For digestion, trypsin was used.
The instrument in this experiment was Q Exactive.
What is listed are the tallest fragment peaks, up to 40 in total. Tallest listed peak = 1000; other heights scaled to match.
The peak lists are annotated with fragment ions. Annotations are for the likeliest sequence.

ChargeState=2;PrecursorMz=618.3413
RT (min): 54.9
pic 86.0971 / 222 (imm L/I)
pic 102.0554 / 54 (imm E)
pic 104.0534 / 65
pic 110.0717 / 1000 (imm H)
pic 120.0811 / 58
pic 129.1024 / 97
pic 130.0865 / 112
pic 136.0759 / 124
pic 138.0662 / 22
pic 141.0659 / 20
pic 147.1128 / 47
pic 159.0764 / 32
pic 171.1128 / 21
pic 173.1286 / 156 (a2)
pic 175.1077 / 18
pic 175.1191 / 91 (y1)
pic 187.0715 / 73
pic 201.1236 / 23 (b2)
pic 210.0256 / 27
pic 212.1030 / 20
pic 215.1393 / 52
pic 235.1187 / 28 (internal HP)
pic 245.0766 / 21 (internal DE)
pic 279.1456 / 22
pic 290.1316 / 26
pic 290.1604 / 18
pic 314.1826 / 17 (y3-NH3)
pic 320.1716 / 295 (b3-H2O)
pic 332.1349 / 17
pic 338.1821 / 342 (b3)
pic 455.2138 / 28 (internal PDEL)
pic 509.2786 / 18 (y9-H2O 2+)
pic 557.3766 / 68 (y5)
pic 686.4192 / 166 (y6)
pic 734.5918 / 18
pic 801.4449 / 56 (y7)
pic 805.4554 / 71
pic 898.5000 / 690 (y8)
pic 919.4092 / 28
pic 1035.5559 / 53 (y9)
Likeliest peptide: SIHPDELIVGR
Estimated probability: 99%
Alternatives: n/a
Modifications: none
Monoisotopic mass: 1234.6670 Da
Bond coverage: 6 of 10
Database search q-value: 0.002
Observed mass: 1234.668 Da
Peptide ends: one end was not made by the enzyme
Stretches of unproven order: S1-I2, L7-G10